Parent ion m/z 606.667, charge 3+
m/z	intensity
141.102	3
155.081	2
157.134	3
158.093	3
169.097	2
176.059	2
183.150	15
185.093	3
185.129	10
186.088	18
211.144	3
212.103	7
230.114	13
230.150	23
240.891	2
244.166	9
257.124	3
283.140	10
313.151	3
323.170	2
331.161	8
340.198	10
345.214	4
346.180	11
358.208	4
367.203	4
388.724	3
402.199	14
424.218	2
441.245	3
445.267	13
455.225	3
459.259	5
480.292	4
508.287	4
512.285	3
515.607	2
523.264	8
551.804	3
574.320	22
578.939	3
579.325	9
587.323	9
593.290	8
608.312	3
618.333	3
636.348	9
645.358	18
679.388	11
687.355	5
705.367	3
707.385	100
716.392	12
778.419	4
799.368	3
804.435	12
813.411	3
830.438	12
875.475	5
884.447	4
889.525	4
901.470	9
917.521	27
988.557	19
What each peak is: b8 = 707.39; b10 = 917.52; internal TK = 230.15; y5 = 574.32; b11 = 988.56; internal AN = 186.09; y6 = 645.36; internal PI-CO = 183.15; internal ATQT = 402.20; internal TQ = 230.11; y8 = 830.44; y7 = 716.39; b9 = 804.44; a8 = 679.39; b2 = 185.13; internal QTK-H2O = 340.20; y9 = 901.47; b13 2+ = 587.32; b6 = 579.33; b7 = 636.35; y2 = 244.17; internal TQT = 331.16; internal TQ-H2O = 212.10; b10 2+ = 459.26; a10 = 889.53; internal QTK = 358.21; b5 = 508.29; y9-NH3 = 884.45; y3 = 345.21; a5 = 480.29; a2 = 157.13; b12 2+ = 551.80; internal AN-CO = 158.09; internal TQT-H2O = 313.15; y8-NH3 = 813.41; internal ANA = 257.12; b7-H2O = 618.33; internal PI = 211.14; internal AP-CO = 141.10; internal AP = 169.10
Hits:
1. IAVSHAGAPIANAATQTKP	0.99
PTMs: none
Formula: C79H132N24O25
Cleavages seen: 13 of 18
From protein: Cis-aconitate decarboxylase (Acod1, P54987)
Taxon: Mus musculus
Measured neutral mass: 1816.979 Da
Order not fixed by the main ion series: I1-A2, V3-H5, T15-Q16, K18-P19

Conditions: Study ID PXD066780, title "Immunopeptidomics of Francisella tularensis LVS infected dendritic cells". The experiment did not involve protease digestion of the sample. Recorded on Q Exactive.